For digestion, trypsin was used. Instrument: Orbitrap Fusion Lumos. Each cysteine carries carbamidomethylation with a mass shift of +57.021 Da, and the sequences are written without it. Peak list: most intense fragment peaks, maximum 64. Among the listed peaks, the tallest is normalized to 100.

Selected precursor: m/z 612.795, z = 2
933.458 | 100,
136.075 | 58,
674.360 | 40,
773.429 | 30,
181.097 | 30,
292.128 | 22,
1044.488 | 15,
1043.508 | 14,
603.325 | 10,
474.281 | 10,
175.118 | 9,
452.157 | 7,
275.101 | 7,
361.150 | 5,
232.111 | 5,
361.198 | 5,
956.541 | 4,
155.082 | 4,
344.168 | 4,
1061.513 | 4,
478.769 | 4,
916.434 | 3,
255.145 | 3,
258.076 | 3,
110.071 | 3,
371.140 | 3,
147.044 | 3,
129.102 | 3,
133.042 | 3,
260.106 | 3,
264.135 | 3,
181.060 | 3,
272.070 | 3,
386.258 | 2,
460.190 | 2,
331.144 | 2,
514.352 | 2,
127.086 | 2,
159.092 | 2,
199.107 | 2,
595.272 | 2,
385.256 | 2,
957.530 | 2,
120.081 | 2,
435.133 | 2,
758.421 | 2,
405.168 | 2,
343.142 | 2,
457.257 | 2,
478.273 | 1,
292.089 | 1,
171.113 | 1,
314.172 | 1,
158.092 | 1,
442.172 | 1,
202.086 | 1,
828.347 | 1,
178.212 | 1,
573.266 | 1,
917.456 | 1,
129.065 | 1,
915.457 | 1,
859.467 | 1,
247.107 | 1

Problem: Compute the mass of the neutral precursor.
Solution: 1223.575 Da, from (m/z − 1.00728) × 2.

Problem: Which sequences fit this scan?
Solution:
#1 YQCVAELWR - 0.99

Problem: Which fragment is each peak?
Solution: 175.118 -> y1+ | 361.198 -> y2+ | 474.281 -> y3+ | 603.325 -> y4+ | 674.360 -> y5+ | 773.429 -> y6+ | 933.458 -> y7+ | 1061.513 -> y8+ | 292.128 -> b2+ | 452.157 -> b3+ | 158.092 -> y1-NH3+ | 344.168 -> y2-NH3+ | 457.257 -> y3-NH3+ | 916.434 -> y7-NH3+ | 1043.508 -> y8-H2O+ | 1044.488 -> y8-NH3+ | 275.101 -> b2-NH3+ | 435.133 -> b3-NH3+ | 264.135 -> a2+ | 171.113 -> internal VA | 232.111 -> internal CV-CO | 260.106 -> internal CV | 314.172 -> internal AEL | 331.144 -> internal CVA | 133.042 -> imm. C(cam) | 136.075 -> imm. Y | 159.092 -> imm. W

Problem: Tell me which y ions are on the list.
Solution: y1, y2, y3, y4, y5, y6, y7 and y8.